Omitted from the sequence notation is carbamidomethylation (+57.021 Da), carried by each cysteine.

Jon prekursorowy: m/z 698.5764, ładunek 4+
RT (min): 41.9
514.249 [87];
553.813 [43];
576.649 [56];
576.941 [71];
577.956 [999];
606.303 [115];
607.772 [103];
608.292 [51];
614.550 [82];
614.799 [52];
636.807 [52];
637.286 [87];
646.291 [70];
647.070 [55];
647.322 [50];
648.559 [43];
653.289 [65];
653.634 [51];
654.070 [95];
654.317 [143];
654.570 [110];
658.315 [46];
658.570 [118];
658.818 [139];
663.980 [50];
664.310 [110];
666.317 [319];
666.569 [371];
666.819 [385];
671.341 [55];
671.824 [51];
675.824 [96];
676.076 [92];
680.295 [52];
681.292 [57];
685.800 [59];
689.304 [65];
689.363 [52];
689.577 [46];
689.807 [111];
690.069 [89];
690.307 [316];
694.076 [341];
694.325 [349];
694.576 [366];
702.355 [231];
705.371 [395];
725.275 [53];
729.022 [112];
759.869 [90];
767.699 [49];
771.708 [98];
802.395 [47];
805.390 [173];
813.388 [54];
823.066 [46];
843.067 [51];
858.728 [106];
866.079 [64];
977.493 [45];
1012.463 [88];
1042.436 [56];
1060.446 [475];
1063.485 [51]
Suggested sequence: EACTQARNEGRDLAREGGDVIRSAC
ID confidence: probable, 90%
Modified residues: only the fixed ones | Error: -4.3 ppm | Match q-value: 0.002 | From protein: Ribulose bisphosphate carboxylase large chain (rbcL, P00877) | Taxon: Chlamydomonas reinhardtii | Termini: one end was not made by the enzyme | Order not fixed by the main ion series: C3-E9, G10-R11, L13-R15, E16-D19, I21-C25
Fragment annotation:
b15+++	576.941
y16+++	577.956
y5	606.303
y12-H2O++	636.807
b11++	637.286
y23++++	648.559
y24++++	666.317
y24++++ M+1	666.569
y24++++ M+2	666.819
b12-H2O++	685.800
p-H2O++++	694.076
p-NH3++++	694.325
p-NH3++++ M+1	694.576
y13++	702.355
y6	705.371
y14++	759.869
b9-H2O	1042.436
b9	1060.446
y10	1063.485

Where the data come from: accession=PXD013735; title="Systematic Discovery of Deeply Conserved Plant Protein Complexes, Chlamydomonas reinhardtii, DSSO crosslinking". Taxonomy: Chlamydomonas reinhardtii. Sample conditions: run type: fraction series; strain: UTEX 90; material: whole-cell native extract; treatment: DSSO crosslinking (0.5 mM, 1 hour); extract: size exclusion chromatography fraction of native extract; fraction: SEC fraction 19. For digestion, chymotrypsin was used. Fragmentation by CID; spectra measured on Orbitrap Fusion Lumos.